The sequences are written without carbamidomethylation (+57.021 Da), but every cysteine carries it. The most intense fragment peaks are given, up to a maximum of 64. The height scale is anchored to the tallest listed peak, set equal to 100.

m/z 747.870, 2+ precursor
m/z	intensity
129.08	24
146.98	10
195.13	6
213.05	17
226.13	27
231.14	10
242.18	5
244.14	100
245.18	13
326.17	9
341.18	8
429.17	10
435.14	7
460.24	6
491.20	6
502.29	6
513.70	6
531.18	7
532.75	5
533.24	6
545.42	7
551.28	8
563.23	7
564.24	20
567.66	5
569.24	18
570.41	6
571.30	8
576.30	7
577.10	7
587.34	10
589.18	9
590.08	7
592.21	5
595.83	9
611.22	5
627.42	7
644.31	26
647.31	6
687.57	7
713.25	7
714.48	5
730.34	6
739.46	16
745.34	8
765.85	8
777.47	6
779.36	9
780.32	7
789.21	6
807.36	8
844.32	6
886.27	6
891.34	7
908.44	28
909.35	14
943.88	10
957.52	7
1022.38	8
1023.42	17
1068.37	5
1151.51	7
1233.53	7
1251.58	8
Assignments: 146.98 [y1 +K], 244.14 [y2 +P], 460.24 [y4 +TD], 589.18 [y5 +E], 745.34 [y7 +GV], 908.44 [y8 +Y], 1023.42 [y9 +D], 1151.51 [y10 +K], 576.30 [y10++], 231.14 [b2 +ET], 587.34 [b5 +LKD], 807.36 [b7 +YG], 1251.58 [b11], 129.08 [y1-H2O], 226.13 [y2-H2O], 341.18 [y3-H2O], 571.30 [y5-H2O], 891.34 [y8-NH3], 213.05 [b2-H2O], 326.17 [b3-H2O], 569.24 [b5-H2O], 1233.53 [b11-H2O], 779.36 [a7], 570.41 [b5-H2O 13C], 909.35 [y8 13C]
Sequence: ETLKDYGVETDPK
Posterior probability: 99%
Modifications: none
Chemical formula: C65H103N15O25
Matched intensity: 55%
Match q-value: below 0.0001
Protein's organism: Trichodesmium erythraeum
Observed mass: 1493.725 Da
Order not fixed by the main ion series: E1-T2, T10-D11

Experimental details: Species of origin: Trichodesmium erythraeum IMS101. Trichodesmium erythraeum IMS101 was grown under replete, iron-limited, phosphorus-limited and Fe/P co-limited conditions. Cell lines had been selected under 380 or 750 ppm CO2 for about 7 years. The study compares label-free proteomes across nutrient and CO2 treatments with three biological replicates each. Experimental condition: strain: IMS101. The proteins underwent trypsin digestion. The mass spectrometer used for acquisition was Orbitrap Fusion. Fragment tolerance: 0.5 m/z.